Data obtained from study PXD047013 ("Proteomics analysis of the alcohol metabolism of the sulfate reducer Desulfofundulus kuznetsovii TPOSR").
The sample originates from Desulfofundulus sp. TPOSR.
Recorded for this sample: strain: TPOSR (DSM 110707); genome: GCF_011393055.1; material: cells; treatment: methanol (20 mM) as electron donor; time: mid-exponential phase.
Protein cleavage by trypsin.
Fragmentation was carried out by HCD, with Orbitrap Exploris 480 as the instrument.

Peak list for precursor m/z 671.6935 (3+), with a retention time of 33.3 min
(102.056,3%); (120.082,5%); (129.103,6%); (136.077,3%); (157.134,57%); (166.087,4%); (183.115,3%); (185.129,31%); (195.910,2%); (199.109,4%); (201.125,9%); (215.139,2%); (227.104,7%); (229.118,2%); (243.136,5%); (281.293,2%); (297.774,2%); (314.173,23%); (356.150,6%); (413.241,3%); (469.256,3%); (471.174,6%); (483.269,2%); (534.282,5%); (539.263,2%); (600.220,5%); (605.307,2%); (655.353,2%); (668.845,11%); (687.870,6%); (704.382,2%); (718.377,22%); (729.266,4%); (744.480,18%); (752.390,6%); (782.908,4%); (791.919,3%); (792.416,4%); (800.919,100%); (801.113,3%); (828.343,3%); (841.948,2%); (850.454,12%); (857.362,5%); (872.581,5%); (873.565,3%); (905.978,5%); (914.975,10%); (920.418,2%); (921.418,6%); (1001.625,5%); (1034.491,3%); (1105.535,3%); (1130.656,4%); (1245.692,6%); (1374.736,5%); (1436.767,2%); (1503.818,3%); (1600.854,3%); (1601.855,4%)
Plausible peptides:
1) AIEVPEEDEEKPRILVF: 99%
Modifications: none
Precursor mass error: +6.0 ppm
Share of listed intensity explained: 77%
Cleavages seen: 11 of 16
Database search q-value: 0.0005
Protein: Putative adenylylsulfate reductase-associated electron transfer protein QmoB (SAMN02745219_03060, A0A1M6L585)
Precursor neutral mass: 2012.059 Da
Residues the ladder does not order: A1-I2, P12-V16
Peak annotations:
102.056,E immonium
120.082,F immonium
157.134,a2
166.087,y1
185.129,b2
199.109,PE-28 internal
201.125,EV-28 internal
215.139,IE-28 internal
227.104,PE internal
229.118,EV internal
243.136,IE internal
314.173,b3
356.150,PEE internal
413.241,b4
471.174,PEED internal
600.220,PEEDE internal
687.870,y11^2
729.266,PEEDEE internal
744.480,y6
752.390,y12^2
791.919,y13-18^2
792.416,y13-18^2+i
800.919,y13^2
841.948,y14-17^2
850.454,y14^2
872.581,y7
905.978,y15-18^2
914.975,y15^2
1001.625,y8
1130.656,y9
1245.692,y10
1374.736,y11